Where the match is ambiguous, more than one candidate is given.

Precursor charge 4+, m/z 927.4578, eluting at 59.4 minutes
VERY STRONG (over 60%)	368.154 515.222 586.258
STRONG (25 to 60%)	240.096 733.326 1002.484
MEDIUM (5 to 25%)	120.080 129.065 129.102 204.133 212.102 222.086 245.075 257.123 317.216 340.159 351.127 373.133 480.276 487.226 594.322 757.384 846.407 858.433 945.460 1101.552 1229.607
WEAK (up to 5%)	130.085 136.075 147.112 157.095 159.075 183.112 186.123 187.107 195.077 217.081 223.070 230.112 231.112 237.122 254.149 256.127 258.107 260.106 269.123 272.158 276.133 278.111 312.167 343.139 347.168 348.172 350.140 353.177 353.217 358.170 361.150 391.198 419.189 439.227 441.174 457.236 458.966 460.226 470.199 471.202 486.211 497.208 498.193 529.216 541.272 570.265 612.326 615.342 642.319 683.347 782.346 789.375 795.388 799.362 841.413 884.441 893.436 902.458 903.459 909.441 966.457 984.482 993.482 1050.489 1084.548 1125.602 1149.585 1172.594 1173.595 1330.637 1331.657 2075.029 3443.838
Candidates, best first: {"[Gln->pyro-Glu]-QQQFAFLFGVDEQLLSALVMGATGAVGSTYNYLGK": 0.99}
Calculated mass: 3705.8389 Da
Precursor error: -9.9 ppm
Explained intensity: 90%
Bond coverage: 20 of 34
Measured neutral mass: 3705.802 Da
Order not shown by the fragments: Q1-Q2, V10-T23
Fragment annotation: 368.15 [b3] | 515.22 [b4] | 586.26 [b5] | 1002.48 [y9] | 240.10 [b2] | 733.33 [b6] | 204.13 [y2] | 487.23 [a4] | 757.38 [y6] | 317.22 [y3] | 1101.55 [y10] | 945.46 [y8] | 846.41 [b7] | 594.32 [y5] | 480.28 [y4] | 222.09 [b2-H2O] | 212.10 [a2] | 858.43 [y7] | 351.13 [b3-NH3] | 1229.61 [y12] | 129.07 [int(GA)] | 129.10 [y1-H2O] | 340.16 [a3] | 245.08 [int(DE)] | 373.13 [int(DEQ)] | 257.12 [int(QQ)] | 120.08 [F immonium] | 186.12 [y2-H2O] | 230.11 [int(GAT)] | 254.15 [int(LSA-H2O)] | 136.08 [Y immonium] | 147.11 [y1] | 278.11 [int(YN)] | 350.14 [b3-H2O] | 223.07 [b2-NH3] | 272.16 [int(LSA)] | 984.48 [y9-H2O] | 159.08 [int(SA)] | 497.21 [b4-H2O] | 231.11 [int(VM)] | 130.09 [y1-NH3] | 1172.59 [y11] | 993.48 [b8] | 419.19 [int(FGVD)] | 1050.49 [b9] | 498.19 [b4-NH3] | 276.13 [int(QF)] | 260.11 [int(MGA)] | 361.15 [int(MGAT)] | 217.08 [int(DE-CO)] | 157.10 [int(GV)] | 187.11 [y2-NH3] | 441.17 [int(YNY)] | 258.11 [int(EQ)] | 391.20 [int(NYL)] | 347.17 [int(QFA)]

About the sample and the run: Species: Homo sapiens. Proteolysis: trypsin. The technique used to fragment the peptides was HCD.